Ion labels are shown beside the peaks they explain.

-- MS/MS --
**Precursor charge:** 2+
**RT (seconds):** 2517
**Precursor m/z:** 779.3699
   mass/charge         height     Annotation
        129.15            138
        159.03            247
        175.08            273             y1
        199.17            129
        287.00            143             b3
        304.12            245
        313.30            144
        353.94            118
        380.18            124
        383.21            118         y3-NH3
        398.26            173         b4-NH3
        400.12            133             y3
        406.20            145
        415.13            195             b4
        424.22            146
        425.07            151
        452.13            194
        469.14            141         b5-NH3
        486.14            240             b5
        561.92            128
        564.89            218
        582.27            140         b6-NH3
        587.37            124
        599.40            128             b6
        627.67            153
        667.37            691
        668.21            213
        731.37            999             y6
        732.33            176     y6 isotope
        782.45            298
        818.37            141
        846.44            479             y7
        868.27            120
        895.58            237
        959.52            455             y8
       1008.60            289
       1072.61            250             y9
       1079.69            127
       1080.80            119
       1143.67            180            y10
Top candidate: DGNQALIDPM[Oxidation]SPQR, 99%
Modifications: oxidation on M10
Elemental formula: C63H104N20O24S
Theoretical neutral mass: 1556.7253 Da
Error: -0.0 ppm
Intensity explained: 48%
Bond coverage: 8 of 13
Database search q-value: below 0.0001
Source protein: 2-isopropylmalate synthase (leuA, I7GGA0)
Position in protein: 79-92
Measured neutral mass: 1556.725 Da

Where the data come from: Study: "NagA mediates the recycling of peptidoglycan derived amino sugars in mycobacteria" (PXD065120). The biological material was derived from Mycolicibacterium smegmatis. The digest was prepared with trypsin. Analysis was carried out on Orbitrap Fusion. Fragment tolerance: 0.5 m/z.